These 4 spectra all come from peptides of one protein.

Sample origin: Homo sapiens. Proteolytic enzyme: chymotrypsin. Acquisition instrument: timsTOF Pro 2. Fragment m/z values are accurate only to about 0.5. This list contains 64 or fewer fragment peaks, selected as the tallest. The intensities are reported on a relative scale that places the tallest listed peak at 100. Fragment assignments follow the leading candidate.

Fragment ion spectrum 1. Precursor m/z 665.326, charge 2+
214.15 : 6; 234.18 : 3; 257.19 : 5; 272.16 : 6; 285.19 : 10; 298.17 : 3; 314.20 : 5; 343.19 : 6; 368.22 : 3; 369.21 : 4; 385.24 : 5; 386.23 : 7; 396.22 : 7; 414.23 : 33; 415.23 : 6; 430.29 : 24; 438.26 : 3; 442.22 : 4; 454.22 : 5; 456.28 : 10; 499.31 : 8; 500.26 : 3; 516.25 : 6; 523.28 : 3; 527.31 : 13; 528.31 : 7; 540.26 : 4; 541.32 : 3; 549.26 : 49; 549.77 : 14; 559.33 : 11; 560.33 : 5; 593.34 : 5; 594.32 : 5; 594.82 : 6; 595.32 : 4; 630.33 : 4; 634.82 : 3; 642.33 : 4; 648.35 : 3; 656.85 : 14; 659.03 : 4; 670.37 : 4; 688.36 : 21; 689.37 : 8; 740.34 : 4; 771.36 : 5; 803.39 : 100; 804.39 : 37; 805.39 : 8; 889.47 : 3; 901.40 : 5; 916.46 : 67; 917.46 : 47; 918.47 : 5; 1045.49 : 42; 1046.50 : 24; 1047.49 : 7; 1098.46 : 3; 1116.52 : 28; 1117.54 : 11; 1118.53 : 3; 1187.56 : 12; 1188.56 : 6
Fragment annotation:
214.15  b3
234.18  y2
257.19  a4
285.19  b4
386.23  a5
396.22  b5-H2O
414.23  b5
415.23  b5 isotope
430.29  y4
499.31  a6
523.28  y9++
527.31  b6
549.77  y10-H2O++
559.33  y5
560.33  y5 isotope
594.32  y11++
642.33  b7
670.37  y6-H2O
688.36  y6
689.37  y6 isotope
771.36  b8
803.39  y7
804.39  y7 isotope
916.46  y8
917.46  y8 isotope
1045.49  y9
1046.50  y9 isotope
1098.46  y10-H2O
1116.52  y10
1117.54  y10 isotope
1187.56  y11
1188.56  y11 isotope
Ranked matches:
1) AAAAEIDEEPVSK (0.99)

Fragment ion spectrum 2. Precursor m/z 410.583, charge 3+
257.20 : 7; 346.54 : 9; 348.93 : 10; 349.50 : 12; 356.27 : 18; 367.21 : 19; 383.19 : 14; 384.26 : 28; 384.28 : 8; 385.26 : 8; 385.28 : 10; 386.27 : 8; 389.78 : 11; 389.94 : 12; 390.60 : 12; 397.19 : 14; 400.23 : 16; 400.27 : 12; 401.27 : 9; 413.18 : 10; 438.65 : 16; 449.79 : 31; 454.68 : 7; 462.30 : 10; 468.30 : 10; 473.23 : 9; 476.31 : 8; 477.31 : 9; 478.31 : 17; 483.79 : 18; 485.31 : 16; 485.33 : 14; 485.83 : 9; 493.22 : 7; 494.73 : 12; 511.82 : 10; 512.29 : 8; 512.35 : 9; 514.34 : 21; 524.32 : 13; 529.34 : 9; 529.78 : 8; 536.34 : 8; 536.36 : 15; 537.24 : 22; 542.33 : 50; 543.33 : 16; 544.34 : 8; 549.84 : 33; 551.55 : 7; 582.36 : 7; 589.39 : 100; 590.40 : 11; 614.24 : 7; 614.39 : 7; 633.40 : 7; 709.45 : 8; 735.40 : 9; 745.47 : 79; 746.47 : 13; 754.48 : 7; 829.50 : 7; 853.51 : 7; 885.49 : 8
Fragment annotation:
257.20  a2
356.27  a3
367.21  b3-NH3 or b10+++
384.26  b3
449.79  b8++
468.30  b4-NH3
473.23  y9++
485.31  b4
524.32  b5-H2O
542.33  b5
543.33  b5 isotope
549.84  b10++
589.39  y5
590.40  y5 isotope
745.47  y7
746.47  y7 isotope
829.50  y8-NH3
Ranked matches:
1) RQVTGVTRVTI (0.99)

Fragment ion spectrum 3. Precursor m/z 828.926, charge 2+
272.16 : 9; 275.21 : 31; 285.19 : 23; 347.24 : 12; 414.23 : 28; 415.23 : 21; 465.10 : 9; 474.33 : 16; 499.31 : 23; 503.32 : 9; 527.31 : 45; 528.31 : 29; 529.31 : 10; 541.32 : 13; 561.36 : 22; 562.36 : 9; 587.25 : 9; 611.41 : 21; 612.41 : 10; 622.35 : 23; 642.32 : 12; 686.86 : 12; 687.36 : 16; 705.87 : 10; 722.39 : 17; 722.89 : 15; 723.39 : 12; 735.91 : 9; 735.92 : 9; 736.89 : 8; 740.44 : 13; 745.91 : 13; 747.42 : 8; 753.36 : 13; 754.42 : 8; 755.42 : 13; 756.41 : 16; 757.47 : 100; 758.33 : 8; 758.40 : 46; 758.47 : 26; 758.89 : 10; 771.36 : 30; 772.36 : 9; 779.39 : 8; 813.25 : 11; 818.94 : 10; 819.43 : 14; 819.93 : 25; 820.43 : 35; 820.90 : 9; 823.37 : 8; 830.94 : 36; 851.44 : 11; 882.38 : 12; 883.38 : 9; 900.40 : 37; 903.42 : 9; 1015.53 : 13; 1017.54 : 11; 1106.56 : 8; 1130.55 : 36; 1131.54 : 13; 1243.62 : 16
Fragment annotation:
275.21  y2
285.19  b4
414.23  b5
474.33  y4
499.31  a6
527.31  b6
561.36  y5
562.36  y5 isotope
622.35  y11++
642.32  b7
686.86  y12++
722.39  y13++
740.44  y7-NH3
753.36  b8-H2O
757.47  y7
758.33  y7 isotope
771.36  b8
772.36  b8 isotope
819.93  p-H2O++
882.38  b9-H2O
900.40  b9
1015.53  y9
1130.55  y10
1131.54  y10 isotope
1243.62  y11
Ranked matches:
1) AAAAEIDEEPVSKAKQ (0.99)

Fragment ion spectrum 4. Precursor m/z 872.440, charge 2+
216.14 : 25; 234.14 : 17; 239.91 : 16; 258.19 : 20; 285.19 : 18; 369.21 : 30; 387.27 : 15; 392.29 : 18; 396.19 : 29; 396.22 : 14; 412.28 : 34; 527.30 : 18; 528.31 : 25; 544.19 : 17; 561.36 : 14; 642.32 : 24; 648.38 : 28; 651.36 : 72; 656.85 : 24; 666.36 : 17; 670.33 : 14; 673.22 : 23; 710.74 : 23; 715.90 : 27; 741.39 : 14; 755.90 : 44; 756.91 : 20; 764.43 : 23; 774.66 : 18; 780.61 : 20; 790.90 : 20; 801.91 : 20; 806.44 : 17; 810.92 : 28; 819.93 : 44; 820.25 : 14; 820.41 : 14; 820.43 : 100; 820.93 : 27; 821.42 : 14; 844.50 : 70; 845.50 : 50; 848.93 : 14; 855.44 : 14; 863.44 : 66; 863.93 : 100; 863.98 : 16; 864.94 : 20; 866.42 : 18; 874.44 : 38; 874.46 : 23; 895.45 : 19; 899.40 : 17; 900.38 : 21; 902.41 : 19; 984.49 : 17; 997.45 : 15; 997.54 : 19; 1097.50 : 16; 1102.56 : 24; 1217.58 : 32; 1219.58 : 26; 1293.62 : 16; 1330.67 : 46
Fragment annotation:
216.14  y2-H2O
234.14  y2
285.19  b4
396.19  b5-H2O
527.30  b6
561.36  y5
642.32  b7
648.38  y6
755.90  b15++
819.93  b16++
844.50  y8
863.44  p-H2O++
900.38  b9
997.54  b10
1102.56  y10
1217.58  y11
1293.62  b13-H2O
1330.67  y12
Ranked matches:
1) AAAAEIDEEPVSKAKQS (0.99)

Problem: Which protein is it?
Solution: Nascent polypeptide-associated complex subunit alpha (NACA, Q13765).

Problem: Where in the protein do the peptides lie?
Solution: AAAAEIDEEPVSK (54-66), AAAAEIDEEPVSKAKQ (54-69), AAAAEIDEEPVSKAKQS (54-70), RQVTGVTRVTI (86-96).

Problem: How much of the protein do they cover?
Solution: They account for 28 of the protein's 215 residues (13%).